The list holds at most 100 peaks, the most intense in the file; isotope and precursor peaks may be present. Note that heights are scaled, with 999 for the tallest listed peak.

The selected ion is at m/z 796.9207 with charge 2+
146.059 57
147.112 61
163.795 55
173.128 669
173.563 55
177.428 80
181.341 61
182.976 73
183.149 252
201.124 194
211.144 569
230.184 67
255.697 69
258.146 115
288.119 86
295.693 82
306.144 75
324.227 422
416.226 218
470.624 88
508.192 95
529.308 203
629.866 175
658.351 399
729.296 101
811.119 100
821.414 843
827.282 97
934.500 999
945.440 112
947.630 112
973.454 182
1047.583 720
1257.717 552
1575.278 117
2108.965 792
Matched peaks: y4 (416.226) | y5 +I (529.308) | y6 +E (658.351) | y7 +Y (821.414) | y8 +L (934.500) | y9 +I (1047.583) | y11 +PI (1257.717) | internal PI-CO (183.149) | internal PI (211.144) | internal PII (324.227)
Call: DGYPIILYEIPSGR
Posterior probability: 99%
PTMs: none
Chemical formula: C74H113N17O22
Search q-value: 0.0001
From protein: Jouberin (Ahi1, Q8K3E5)
Species: Mus musculus

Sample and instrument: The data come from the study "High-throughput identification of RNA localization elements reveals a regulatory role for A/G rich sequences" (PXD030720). The material is from Mus musculus. Sample conditions: material: RNA pull-down eluate from differentiated neuronal cell lysate; extract: desthiobiotinylated RNA affinity purification. Enzyme used for proteolysis: trypsin. Spectra from Q Exactive HF. Fragments with a clear isotope pattern were recalculated as singly charged ions.